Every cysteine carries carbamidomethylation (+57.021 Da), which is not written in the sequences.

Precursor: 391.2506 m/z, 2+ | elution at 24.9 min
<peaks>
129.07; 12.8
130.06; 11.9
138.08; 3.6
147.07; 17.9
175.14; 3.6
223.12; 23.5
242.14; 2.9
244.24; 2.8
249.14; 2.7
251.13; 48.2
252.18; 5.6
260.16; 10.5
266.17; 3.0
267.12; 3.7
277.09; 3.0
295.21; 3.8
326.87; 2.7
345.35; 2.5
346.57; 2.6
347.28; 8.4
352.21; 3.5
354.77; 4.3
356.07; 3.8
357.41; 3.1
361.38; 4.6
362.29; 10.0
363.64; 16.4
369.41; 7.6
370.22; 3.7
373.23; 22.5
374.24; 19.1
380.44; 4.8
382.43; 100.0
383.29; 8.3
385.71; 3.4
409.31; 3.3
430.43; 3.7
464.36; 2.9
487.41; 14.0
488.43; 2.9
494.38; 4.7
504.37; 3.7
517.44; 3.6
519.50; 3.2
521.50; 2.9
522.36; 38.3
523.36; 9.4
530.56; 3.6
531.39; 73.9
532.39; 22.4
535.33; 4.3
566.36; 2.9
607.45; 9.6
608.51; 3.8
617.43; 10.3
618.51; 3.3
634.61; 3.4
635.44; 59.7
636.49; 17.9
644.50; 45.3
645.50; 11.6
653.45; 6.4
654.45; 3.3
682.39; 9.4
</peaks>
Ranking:
1) HLTGIIK (near certain)
Mods: none; Chemical formula: C36H64N10O9; Error: +1.1 ppm; Protein: Chemotaxis protein CheV (cheV, P37599); Position in protein: 128-134; Precursor neutral mass: 780.487 Da
Peaks accounted for: y1-H2O at 129.07, y1 at 147.07, a2 at 223.12, b2 at 251.13, y2 at 260.16, b3 at 352.21, y3 at 373.23, prec-H2O 2+ at 382.43, b4 at 409.31, b5-H2O at 504.37, b5 at 522.36, b5 isotope at 523.36, y5 at 531.39, y5 isotope at 532.39, a6 at 607.45, b6-H2O at 617.43, b6-H2O isotope at 618.51, b6 at 635.44, b6 isotope at 636.49, y6 at 644.50, y6 isotope at 645.50

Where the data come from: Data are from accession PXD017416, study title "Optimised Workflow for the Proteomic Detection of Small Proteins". Derived from Bacillus subtilis subsp. subtilis str. 168. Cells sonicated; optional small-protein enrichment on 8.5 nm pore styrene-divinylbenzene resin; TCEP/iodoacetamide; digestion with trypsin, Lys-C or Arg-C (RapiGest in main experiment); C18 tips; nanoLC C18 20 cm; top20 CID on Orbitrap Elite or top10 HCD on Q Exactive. The sample: strain: 168 trp+; material: cells; extract: trypsin digest; method: LTQ Orbitrap Elite, CID. Proteins were proteolysed with trypsin. MS2 fragmentation method: CID. The fragment scans are low resolution (about ±0.5 m/z).